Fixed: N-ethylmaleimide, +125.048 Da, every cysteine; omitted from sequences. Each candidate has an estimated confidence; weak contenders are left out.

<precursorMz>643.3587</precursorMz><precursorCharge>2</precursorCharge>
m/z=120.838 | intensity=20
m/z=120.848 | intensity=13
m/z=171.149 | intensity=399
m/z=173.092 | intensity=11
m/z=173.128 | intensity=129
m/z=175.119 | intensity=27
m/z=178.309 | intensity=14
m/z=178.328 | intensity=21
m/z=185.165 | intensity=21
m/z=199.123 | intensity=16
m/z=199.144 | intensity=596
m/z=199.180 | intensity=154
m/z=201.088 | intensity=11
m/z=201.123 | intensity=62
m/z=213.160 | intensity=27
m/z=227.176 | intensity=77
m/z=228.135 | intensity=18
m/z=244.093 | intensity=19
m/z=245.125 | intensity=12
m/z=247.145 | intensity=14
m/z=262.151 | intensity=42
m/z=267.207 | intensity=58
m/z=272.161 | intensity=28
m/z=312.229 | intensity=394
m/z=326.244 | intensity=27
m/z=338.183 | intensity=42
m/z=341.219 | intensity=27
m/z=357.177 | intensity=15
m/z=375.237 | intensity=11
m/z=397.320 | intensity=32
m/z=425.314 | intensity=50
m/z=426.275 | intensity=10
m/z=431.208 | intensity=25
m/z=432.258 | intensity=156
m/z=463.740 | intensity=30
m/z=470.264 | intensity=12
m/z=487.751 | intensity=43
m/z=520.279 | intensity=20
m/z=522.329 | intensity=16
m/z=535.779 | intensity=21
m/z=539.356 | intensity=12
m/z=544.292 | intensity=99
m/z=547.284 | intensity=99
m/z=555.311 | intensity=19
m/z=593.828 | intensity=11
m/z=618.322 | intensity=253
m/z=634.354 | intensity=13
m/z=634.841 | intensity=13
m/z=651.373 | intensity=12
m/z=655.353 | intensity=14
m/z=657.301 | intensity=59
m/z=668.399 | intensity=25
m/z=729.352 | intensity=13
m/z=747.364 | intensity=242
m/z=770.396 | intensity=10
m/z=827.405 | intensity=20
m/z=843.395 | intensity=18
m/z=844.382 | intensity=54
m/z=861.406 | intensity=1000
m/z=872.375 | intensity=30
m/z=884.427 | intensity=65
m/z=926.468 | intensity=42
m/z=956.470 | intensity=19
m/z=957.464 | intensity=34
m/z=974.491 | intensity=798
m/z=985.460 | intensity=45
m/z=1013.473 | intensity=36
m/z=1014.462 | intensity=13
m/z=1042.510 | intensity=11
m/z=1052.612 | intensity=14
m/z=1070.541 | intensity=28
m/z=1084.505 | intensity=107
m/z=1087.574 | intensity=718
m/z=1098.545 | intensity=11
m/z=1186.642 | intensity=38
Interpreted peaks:
175.12  y1
262.15  y2
375.24  y3
432.26  y4
547.28  y5
618.32  y6
747.36  y7
861.41  y8
431.21  y8++
974.49  y9
487.75  y9++
1087.57  y10
544.29  y10++
1186.64  y11
593.83  y11++
199.14  b2
312.23  b3
425.31  b4
539.36  b5
668.40  b6
245.13  y2-NH3
729.35  y7-H2O
843.40  y8-H2O
844.38  y8-NH3
957.46  y9-NH3
1070.54  y10-NH3
535.78  y10-NH3++
522.33  b5-NH3
651.37  b6-NH3
171.15  a2
397.32  a4
634.35  parent-H2O++
634.84  parent-NH3++
173.09  int(EA-CO)
173.13  int(LS-CO)
185.17  int(VI-CO)
199.18  int(II-CO)
201.09  int(EA)
201.12  int(LS)
213.16  int(VI)
227.18  int(II)
228.14  int(IN)
244.09  int(NE)
326.24  int(VII)
341.22  int(IIN)
357.18  int(INE)
470.26  int(IINE)
Top candidate: VVIINEADGLSR
Confidence: 0.99
PTMs: none
Molecular formula: C55H96N16O19
Calculated monoisotopic mass: 1284.7038 Da
Precursor error: -0.7 ppm
Share of listed intensity explained: 88%
Cleavages seen: 11 of 11
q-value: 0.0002

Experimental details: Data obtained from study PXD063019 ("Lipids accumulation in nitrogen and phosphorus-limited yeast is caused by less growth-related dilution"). Species listed for the study: Yarrowia lipolytica and Rhodotorula toruloides. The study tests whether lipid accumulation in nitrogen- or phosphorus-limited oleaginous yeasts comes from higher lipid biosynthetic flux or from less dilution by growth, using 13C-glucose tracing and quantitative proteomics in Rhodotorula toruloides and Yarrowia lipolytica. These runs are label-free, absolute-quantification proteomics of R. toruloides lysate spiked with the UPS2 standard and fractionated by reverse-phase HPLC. Conditions of this sample: strain: IFO0880; material: cells; method: label-free data-dependent acquisition, Orbitrap Fusion Lumos. The digestion used trypsin. Peptides were fragmented with HCD.